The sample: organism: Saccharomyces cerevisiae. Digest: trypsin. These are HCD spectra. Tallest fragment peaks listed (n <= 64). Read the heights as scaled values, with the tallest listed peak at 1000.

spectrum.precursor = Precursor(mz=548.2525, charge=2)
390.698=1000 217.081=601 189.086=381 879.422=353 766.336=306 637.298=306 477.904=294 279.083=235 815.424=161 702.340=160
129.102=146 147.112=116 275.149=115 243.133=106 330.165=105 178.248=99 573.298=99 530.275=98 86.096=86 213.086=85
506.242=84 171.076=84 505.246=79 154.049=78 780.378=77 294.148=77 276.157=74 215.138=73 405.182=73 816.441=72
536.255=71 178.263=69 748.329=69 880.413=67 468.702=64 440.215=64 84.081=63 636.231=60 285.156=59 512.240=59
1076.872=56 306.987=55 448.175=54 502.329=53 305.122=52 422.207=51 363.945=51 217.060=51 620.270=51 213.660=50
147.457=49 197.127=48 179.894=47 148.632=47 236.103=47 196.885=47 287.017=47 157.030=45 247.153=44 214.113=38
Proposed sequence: SELETNQM(ox)K
Estimated probability: 99%
Elemental formula: C43H74N12O19S
Precursor mass error: -0.9 ppm
Share of listed intensity explained: 46%
Neutral mass: 1094.490 Da
Order taken from the database: S1-E2
Peak annotations: 147.112 (y1); 294.148 (y2); 422.207 (y3); 536.255 (y4); 637.298 (y5); 766.336 (y6); 879.422 (y7); 440.215 (y7^2); 217.081 (b2); 330.165 (b3); 129.102 (y1-H2O); 405.182 (y3-NH3); 573.298 (y5-CH4SO); 620.270 (y5-NH3); 702.340 (y6-CH4SO); 748.329 (y6-H2O); 815.424 (y7-CH4SO); 189.086 (a2); 84.081 (immonium K-NH3); 86.096 (immonium L/I)